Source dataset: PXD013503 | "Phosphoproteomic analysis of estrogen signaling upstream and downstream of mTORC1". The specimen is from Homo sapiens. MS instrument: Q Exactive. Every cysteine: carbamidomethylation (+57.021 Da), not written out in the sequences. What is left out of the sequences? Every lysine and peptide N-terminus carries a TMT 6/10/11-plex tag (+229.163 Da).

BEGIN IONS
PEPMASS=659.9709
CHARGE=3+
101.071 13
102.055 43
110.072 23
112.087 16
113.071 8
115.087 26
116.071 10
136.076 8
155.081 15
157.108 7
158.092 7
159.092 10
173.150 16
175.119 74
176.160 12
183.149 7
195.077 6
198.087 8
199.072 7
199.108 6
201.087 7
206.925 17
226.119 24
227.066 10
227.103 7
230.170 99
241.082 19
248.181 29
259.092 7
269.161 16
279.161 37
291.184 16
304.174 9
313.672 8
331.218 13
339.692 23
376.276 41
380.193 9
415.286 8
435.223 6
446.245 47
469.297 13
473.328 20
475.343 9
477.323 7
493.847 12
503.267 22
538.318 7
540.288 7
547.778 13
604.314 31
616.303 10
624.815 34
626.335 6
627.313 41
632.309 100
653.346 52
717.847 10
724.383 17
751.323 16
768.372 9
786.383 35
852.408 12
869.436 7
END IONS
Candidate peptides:
1. TDGEPGPQGWS[Phospho]PRER | 99%
Elemental formula: C78[13C]4H126N24[15N]O30P | Monoisotopic mass: 1976.8945 Da | Matched intensity: 56% | Backbone bonds with an ion: 7 of 14 | Protein match: dCTP pyrophosphatase 1 (DCTPP1, Q9H773) | Observed mass: 1976.891 Da | Order not shown by the fragments: P5-G6, P7-S11, P12-E14
Fragment ions: b_4 = 632.309, cleaved tag = 230.170, y_1 = 175.119, b_2 = 446.245, imm E = 102.055, precursor-H3PO4+++ = 627.313, y_4++ = 279.161, b_6 = 786.383, y_11-H3PO4++ = 624.815, a_4 = 604.314, b_3 = 503.267, imm R-NH3 = 112.087, y_9-H3PO4++ = 547.778, imm Q = 101.071, b_1 = 331.218, imm W = 159.092, y_13-H3PO4++ = 717.847, int. PGPQ = 380.193, b_6-H2O = 768.372, y_5-H3PO4++ = 313.672, y_7-H3PO4 = 869.436, y_1-NH3 = 158.092, y_1-H2O = 157.108, y_4-NH3 = 540.288, y_5-H3PO4 = 626.335, y_7-H3PO4++ = 435.223